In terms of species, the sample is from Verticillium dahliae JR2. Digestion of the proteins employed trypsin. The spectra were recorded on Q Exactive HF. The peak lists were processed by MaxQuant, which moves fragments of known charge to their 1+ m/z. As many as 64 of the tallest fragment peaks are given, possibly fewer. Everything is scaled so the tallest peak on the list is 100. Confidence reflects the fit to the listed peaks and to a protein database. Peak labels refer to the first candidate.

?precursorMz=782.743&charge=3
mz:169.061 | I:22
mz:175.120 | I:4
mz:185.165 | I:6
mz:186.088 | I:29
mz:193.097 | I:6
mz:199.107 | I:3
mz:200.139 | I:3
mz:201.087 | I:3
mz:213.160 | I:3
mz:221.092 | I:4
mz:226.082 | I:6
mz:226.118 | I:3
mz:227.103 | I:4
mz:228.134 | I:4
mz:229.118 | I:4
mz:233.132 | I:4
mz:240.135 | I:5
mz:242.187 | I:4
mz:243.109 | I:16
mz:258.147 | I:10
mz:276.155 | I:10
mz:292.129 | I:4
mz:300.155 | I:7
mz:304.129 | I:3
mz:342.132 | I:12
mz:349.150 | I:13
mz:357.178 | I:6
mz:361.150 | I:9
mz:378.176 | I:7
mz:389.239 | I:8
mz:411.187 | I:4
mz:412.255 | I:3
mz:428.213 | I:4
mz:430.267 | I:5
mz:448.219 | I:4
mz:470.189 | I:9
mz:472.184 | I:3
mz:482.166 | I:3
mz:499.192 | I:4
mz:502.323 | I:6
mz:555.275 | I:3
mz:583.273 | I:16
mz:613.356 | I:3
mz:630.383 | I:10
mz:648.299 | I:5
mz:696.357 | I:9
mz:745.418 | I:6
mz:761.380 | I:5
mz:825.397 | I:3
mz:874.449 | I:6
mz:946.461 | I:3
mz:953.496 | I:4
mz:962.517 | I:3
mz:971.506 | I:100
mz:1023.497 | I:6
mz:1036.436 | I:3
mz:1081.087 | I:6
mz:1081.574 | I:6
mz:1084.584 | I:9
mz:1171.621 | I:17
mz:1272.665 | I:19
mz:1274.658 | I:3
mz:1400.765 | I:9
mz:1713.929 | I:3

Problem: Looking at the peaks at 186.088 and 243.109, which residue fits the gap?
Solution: The peaks are 57.021 apart, matching glycine (G) with residue mass 57.021.

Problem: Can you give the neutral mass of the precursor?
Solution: Mass (neutral) 2345.207 Da, computed as (m/z − 1.00728) × 3.

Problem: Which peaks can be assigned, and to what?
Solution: y2 at 276.155, y3 at 389.239, y4 at 502.323, y5 at 630.383, y7 at 874.449, y8 at 971.506, y9 at 1084.584, y10 at 1171.621, y11 at 1272.665, y12 at 1400.765, y15 at 1713.929, b2 at 186.088, b3 at 243.109, b9 at 946.461, y2-H2O at 258.147, y5-NH3 at 613.356, y8-H2O at 953.496, y17-NH3++ at 962.517, b2-NH3 at 169.061, b3-NH3 at 226.082, int GY-CO at 193.097, int PE-CO at 199.107, int QV-CO at 200.139, int EA at 201.087, int GY at 221.092, int PE at 227.103, int QV at 228.134, int VE at 229.118, int LK at 242.187, int YQ at 292.129, int VEA at 300.155, int PED at 342.132, int QGY at 349.150, int QVE at 357.178, int QVEA at 428.213, int LKTS at 430.267, int GYQV at 448.219, int PEDQ at 470.189, int PEDQL at 583.273, int PEDQLI at 696.357

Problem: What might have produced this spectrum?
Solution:
#1 GQGYQVEALKTSLPEDQLIEK | 0.99

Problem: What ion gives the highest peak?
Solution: You are looking at y8 at m/z 971.506, which corresponds to the last 8 residues (PEDQLIEK), charge 1+.

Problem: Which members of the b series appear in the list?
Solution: b2, b3 and b9.